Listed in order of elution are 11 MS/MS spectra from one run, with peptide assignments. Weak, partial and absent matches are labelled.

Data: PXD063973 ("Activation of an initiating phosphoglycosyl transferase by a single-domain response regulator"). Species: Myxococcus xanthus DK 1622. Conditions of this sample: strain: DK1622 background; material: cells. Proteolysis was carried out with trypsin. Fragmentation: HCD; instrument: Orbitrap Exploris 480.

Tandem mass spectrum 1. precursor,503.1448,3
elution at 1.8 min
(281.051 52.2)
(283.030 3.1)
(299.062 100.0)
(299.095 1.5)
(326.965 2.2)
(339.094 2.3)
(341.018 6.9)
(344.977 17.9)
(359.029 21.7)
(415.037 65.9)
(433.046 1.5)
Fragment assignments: none made
Best match: not identified

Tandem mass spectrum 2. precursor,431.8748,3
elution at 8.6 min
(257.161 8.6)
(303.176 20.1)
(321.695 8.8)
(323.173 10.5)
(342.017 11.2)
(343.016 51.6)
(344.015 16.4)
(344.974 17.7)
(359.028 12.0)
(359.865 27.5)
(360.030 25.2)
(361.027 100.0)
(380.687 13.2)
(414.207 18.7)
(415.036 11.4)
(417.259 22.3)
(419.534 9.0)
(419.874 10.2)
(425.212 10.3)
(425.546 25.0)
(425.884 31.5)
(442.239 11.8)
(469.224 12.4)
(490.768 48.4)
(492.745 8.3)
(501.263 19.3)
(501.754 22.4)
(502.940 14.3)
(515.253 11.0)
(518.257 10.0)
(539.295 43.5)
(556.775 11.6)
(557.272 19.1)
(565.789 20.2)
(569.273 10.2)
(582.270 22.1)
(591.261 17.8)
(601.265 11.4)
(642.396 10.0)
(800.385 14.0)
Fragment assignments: none made
Best match: unidentified

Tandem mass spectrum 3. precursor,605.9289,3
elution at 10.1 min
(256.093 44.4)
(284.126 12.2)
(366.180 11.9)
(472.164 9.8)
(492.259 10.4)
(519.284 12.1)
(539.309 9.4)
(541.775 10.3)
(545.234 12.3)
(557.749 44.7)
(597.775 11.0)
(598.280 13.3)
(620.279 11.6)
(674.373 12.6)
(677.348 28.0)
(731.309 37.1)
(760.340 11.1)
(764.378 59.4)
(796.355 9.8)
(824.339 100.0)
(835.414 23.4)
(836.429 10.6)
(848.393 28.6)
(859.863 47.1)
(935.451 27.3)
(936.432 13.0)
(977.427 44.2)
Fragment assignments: {"519.284": "y5+", "677.348": "y7+", "764.378": "y8+", "835.414": "y9+", "620.279": "y13++", "256.093": "b3-H2O+", "472.164": "b5-H2O+"}
Best match: DSASESSTSEASASTDVGK (90%)
Backbone bonds with an ion: 5 of 18

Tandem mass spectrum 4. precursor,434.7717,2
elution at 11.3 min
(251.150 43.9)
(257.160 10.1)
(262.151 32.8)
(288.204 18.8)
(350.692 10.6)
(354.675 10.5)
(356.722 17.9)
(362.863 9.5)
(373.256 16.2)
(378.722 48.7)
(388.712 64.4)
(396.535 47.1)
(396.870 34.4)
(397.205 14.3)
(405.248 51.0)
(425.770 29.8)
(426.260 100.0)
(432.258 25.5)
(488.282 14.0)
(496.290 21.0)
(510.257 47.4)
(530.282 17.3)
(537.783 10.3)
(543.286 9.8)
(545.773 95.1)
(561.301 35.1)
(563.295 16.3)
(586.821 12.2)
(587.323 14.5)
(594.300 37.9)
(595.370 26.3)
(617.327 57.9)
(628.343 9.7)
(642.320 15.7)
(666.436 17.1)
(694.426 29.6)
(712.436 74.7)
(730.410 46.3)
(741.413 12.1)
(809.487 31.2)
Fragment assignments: none made
Best match: no reliable match

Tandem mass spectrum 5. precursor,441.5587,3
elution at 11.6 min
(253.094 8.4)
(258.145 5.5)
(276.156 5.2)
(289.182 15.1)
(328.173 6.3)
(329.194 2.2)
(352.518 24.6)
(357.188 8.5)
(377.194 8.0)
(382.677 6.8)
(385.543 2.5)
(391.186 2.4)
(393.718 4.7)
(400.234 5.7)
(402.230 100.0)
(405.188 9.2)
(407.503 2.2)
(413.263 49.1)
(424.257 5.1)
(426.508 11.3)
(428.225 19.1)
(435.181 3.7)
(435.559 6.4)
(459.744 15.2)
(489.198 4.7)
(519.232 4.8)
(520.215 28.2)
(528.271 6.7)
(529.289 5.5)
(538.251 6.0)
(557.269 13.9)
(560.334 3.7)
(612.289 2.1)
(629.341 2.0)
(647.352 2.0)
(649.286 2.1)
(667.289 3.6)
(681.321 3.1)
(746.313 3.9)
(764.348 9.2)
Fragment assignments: {"289.182": "y4++", "402.230": "y6++", "459.744": "y7++", "528.271": "y8++", "352.518": "y8+++", "385.543": "y9+++", "405.188": "b4+", "520.215": "b5+", "746.313": "b7+", "413.263": "y3-NH3+", "560.334": "y4-NH3+", "393.718": "y6-NH3++", "377.194": "a4+", "435.559": "prec-H2O+++", "253.094": "internal HD", "489.198": "internal DPEF", "629.341": "internal PEFVR"}
Best match: [Gln->pyro-Glu]-QGVHDPEFVRR (90%)
Backbone bonds with an ion: 5 of 10
Probably co-isolated: RAEAEPEFDEK [z=3] - y2+ 276.156, b3+ 357.188, y3+ 391.186, b4+ 428.225, y4+ 538.251, b5+ 557.269, y6+ 764.348

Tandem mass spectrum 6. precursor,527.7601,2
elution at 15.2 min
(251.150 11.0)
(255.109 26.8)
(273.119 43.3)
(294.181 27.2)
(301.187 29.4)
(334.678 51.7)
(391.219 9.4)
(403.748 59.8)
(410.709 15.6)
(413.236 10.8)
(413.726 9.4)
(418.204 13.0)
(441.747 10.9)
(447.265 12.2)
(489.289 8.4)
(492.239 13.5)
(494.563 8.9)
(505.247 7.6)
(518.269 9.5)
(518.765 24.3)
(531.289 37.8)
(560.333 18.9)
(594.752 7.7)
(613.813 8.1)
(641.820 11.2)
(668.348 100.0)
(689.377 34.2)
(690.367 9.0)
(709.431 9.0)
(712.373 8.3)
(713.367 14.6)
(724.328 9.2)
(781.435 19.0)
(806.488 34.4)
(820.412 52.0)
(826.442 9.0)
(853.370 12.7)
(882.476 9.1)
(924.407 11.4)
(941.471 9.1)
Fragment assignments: {"489.289": "y3+", "560.333": "y4+", "689.377": "y5+", "820.412": "y6+", "410.709": "y6++", "492.239": "y7++", "518.765": "prec-H2O++"}
Best match: AYMEAWKR (99%)
Backbone bonds with an ion: 5 of 7

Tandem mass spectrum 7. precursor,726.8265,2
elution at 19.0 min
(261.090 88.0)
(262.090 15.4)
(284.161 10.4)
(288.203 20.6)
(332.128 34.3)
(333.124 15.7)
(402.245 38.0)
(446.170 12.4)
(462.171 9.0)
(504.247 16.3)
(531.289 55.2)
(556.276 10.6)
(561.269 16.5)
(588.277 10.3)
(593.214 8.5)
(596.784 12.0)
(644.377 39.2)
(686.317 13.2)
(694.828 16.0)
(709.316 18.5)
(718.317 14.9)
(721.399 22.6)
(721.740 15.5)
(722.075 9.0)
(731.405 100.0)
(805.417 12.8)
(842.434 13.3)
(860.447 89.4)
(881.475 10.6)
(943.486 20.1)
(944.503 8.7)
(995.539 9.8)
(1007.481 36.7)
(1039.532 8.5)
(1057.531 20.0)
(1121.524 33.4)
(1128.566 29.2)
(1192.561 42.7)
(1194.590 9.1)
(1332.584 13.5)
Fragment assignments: {"288.203": "y2+", "402.245": "y3+", "531.289": "y4+", "644.377": "y5+", "731.405": "y6+", "860.447": "y7+", "1007.481": "y8+", "504.247": "y8++", "1121.524": "y9+", "561.269": "y9++", "1192.561": "y10+", "596.784": "y10++", "261.090": "b2+", "332.128": "b3+", "446.170": "b4+", "842.434": "y7-H2O+", "943.486": "y8-CH4SO+", "1057.531": "y9-CH4SO+", "1128.566": "y10-CH4SO+", "588.277": "y10-NH3++", "694.828": "prec-CH4SO++", "718.317": "prec-NH3++", "333.124": "internal ANM[Oxidation]"}
Best match: MEANM[Oxidation]ESLENLR (99%)
Backbone bonds with an ion: 9 of 11

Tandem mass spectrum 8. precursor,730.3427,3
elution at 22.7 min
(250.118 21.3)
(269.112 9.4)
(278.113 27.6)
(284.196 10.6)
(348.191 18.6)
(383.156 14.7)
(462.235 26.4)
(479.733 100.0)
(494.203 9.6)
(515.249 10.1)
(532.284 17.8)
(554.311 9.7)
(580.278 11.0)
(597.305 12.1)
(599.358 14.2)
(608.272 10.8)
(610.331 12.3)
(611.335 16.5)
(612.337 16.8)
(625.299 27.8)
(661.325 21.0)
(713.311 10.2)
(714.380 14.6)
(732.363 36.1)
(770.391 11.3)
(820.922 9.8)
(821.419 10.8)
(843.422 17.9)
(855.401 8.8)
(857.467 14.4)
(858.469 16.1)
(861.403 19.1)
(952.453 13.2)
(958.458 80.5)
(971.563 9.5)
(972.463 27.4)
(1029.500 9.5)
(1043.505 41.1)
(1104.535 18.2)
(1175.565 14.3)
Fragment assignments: {"532.284": "y5+", "661.325": "y6+", "732.363": "y7+", "861.403": "y8+", "958.458": "y9+", "479.733": "y9++", "1029.500": "y10+", "515.249": "y10++", "855.401": "y16++", "952.453": "y18++", "599.358": "internal PPPPPL"}
Best match: GMPPPPPLDEEAPEAESAQAR (90%)
Backbone bonds with an ion: 8 of 20

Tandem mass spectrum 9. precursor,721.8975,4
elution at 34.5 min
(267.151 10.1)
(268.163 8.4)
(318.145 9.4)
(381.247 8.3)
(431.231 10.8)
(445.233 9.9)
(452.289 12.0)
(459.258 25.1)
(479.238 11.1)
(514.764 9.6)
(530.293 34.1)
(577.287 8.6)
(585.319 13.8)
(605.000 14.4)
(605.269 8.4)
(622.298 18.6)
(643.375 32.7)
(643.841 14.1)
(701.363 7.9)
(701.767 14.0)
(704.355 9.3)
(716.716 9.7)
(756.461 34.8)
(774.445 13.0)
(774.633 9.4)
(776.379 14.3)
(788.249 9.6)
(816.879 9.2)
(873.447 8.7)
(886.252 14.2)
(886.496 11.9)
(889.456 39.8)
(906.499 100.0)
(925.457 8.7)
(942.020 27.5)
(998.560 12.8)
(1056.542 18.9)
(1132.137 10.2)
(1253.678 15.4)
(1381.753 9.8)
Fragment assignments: {"459.258": "y5+", "530.293": "y6+", "643.375": "y7+", "756.461": "y8+", "1253.678": "y13+", "906.499": "y18++", "942.020": "y19++", "998.560": "y20++", "1132.137": "y23++", "622.298": "b6+", "776.379": "b8+", "889.456": "b9+", "605.269": "b6-NH3+", "1056.542": "b11-NH3+", "267.151": "a2+", "318.145": "internal PGY", "381.247": "internal PGLI", "431.231": "internal PGYL", "452.289": "internal PGLIA"}
Best match: FFNAAAPGLIAPGYLKGDEPVIIAGASPK (90%)
Backbone bonds with an ion: 10 of 28

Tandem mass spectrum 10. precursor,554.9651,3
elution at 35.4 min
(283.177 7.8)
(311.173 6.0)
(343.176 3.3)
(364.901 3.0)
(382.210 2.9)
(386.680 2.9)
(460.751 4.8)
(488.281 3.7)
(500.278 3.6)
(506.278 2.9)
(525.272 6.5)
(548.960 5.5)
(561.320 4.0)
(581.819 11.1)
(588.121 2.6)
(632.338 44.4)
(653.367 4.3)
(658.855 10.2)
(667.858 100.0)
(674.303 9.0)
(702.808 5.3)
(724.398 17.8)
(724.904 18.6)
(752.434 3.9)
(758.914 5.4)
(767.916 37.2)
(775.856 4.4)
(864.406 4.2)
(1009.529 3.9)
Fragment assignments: {"488.281": "y4+", "460.751": "y7++", "525.272": "y8++", "581.819": "y9++", "632.338": "y10++", "667.858": "y11++", "724.398": "y12++", "767.916": "y13++", "658.855": "y11-H2O++", "758.914": "y13-H2O++", "311.173": "b4-H2O+", "382.210": "b5-H2O+", "548.960": "prec-H2O+++", "724.904": "y12++ M+1"}
Best match: GASLATLERFEEALR (99%)
Backbone bonds with an ion: 8 of 14

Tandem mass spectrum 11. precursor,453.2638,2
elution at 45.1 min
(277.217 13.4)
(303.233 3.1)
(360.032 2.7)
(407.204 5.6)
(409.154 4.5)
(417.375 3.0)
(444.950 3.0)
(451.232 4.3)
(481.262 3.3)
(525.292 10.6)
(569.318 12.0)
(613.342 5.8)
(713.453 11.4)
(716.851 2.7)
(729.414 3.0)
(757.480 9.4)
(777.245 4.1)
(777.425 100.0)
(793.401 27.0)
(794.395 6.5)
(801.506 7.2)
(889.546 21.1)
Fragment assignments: none made
Best match: not identified